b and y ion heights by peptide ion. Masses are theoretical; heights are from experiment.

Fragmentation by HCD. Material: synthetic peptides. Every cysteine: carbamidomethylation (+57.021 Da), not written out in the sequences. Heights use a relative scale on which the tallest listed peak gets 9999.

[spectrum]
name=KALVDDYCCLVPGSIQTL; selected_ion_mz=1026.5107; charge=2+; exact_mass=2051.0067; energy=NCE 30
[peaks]
• 132.102,512 (y(1))
• 233.150,394 (y(2))
• 361.208,1039 (y(3))
• 412.292,358 (b(4))
• 527.319,365 (b(5))
• 619.781,229 (b(10)^2+)
• 642.346,412 (b(6))
• 715.398,9999 (y(7))
• 805.409,586 (b(7))
• 814.467,363 (y(8))
• 965.440,476 (b(8))
• 1125.470,515 (b(9))
• 1238.554,1722 (b(10))
• 1337.623,4658 (b(11))

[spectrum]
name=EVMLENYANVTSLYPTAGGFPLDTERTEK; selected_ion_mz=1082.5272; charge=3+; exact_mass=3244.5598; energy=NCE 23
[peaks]
• 229.118,7296 (b(2))
• 360.159,6580 (b(3))
• 473.243,1888 (b(4))
• 533.304,566 (y(4))
• 544.783,2187 (y(9)^2+)
• 602.285,1400 (b(5))
• 618.317,510 (y(10)^2+)
• 646.828,432 (y(11)^2+)
• 675.338,2035 (y(12)^2+)
• 710.857,918 (y(13)^2+)
• 716.328,959 (b(6))
• 761.381,512 (y(14)^2+)
• 763.394,1754 (y(6))
• 809.907,9999 (y(15)^2+)
• 878.421,739 (y(7))
• 879.392,1622 (b(7))
• 891.439,3109 (y(16)^2+)
• 947.981,535 (y(17)^2+)
• 991.497,1950 (y(18)^2+)
• 991.505,1950 (y(8))
• 1042.021,6695 (y(19)^2+)
• 1088.558,3547 (y(9))
• 1091.555,2488 (y(20)^2+)
• 1148.576,3262 (y(21)^2+)
• 1163.540,1146 (b(10))
• 1184.095,5290 (y(22)^2+)
• 1235.627,384 (y(10))
• 1265.627,2482 (y(23)^2+)
• 1292.648,694 (y(11))
• 1322.648,4506 (y(24)^2+)
• 1349.670,1541 (y(12))
• 1387.169,3616 (y(25)^2+)
• 1420.707,562 (y(13))
• 1443.711,1777 (y(26)^2+)
• 1509.232,872 (y(27)^2+)
• 1618.807,3837 (y(15))
• 1781.870,764 (y(16))

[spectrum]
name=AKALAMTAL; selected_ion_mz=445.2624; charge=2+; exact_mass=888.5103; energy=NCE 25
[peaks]
• 132.102,9999 (y(1))
• 200.139,1128 (b(2))
• 203.139,5097 (y(2))
• 304.187,1081 (y(3))
• 344.197,1069 (b(7)^2+)
• 379.715,1003 (b(8)^2+)
• 384.261,1312 (b(4))
• 435.227,764 (y(4))
• 455.298,1409 (b(5))
• 506.264,465 (y(5))
• 586.338,3557 (b(6))
• 619.348,1001 (y(6))
• 687.386,5341 (b(7))
• 690.385,3208 (y(7))
• 758.423,7265 (b(8))

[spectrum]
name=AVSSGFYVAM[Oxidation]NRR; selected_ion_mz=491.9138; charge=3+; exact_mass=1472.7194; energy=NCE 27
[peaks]
• 171.113,1133 (b(2))
• 175.119,125 (y(1))
• 258.145,133 (b(3))
• 381.706,53 (y(6)^2+)
• 463.237,222 (y(7)^2+)
• 536.771,202 (y(8)^2+)
• 565.282,806 (y(9)^2+)
• 608.798,1045 (y(10)^2+)
• 652.314,9999 (y(11)^2+)
• 663.336,23 (y(5))
• 701.848,288 (y(12)^2+)